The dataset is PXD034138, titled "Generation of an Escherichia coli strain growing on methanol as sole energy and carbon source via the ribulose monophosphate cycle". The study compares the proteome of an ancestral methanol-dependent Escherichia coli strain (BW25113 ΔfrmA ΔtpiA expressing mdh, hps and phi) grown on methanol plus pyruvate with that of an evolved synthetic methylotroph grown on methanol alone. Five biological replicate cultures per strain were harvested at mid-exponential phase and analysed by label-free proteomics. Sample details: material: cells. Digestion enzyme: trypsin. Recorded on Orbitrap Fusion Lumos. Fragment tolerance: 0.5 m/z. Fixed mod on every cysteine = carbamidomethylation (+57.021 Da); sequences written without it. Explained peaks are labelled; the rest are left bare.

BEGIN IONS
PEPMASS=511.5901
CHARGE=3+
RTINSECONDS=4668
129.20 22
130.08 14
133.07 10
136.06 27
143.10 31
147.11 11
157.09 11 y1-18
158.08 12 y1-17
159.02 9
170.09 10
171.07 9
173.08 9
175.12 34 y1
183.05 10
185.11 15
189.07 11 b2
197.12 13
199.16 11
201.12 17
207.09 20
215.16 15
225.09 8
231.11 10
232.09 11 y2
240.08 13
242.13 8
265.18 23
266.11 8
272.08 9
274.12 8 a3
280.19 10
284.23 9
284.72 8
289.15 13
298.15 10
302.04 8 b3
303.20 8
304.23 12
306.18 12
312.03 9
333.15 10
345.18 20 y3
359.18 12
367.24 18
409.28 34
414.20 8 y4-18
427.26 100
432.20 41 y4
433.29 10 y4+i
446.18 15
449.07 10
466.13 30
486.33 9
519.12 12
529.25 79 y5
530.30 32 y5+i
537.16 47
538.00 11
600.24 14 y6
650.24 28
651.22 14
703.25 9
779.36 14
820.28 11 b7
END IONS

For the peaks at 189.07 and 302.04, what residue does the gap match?
Observed 112.97, residue mass 113.08, matched to leucine or isoleucine (L/I).

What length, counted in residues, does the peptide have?
The peptide has 14 residues.

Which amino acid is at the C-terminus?
Arginine, symbol R.

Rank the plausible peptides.
MGICKDDLAPSLGR
Match confidence: 99%